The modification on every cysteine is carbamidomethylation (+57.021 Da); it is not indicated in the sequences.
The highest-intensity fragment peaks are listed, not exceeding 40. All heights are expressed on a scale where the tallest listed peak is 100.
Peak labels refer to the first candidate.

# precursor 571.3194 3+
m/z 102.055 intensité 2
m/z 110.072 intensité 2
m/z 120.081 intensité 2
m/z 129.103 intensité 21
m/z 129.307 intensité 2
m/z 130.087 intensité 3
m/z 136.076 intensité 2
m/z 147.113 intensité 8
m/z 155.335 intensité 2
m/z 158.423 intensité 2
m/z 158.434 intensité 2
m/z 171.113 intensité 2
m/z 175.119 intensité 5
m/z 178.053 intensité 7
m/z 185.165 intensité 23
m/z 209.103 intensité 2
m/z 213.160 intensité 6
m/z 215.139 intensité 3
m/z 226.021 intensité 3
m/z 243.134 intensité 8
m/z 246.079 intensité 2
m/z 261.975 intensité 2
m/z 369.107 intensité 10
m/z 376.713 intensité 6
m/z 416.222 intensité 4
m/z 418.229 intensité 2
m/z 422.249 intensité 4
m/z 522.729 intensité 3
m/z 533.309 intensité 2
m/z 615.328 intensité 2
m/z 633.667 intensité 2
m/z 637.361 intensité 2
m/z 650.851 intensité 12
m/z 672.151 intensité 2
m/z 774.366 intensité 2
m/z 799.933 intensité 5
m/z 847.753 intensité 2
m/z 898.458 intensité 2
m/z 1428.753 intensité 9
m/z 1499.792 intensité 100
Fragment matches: 175.12 [y1] | 615.33 [y10++] | 650.85 [y11++] | 1428.75 [y12] | 1499.79 [y13] | 799.93 [y14++] | 213.16 [b2] | 185.17 [a2] | 171.11 [int VA] | 215.14 [int EI-CO] | 243.13 [int EI] | 102.06 [immonium E]
Candidate: IVAQAQAEIEAERKR (prob. 90%)
Modifications: none
Formula: C72H126N24O24
Mass error: -0.8 ppm
From protein: ATP synthase subunit b (atpF, P0ABA2)
Protein positions: 101-115
Organism: Escherichia coli
Neutral mass: 1710.936 Da
Stretches of unproven order: Q6-K14

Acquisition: The sample is from Escherichia coli. Sample conditions: strain: chi1488 (minicell-producing); material: minicells (cell poles); extract: anti-GFP pull-down of MS2-GFP-bound RNA, on-bead tryptic digest. Enzyme: trypsin. Note that the instrument was Q Exactive Plus. Note that fragments of known charge are reported as if singly charged.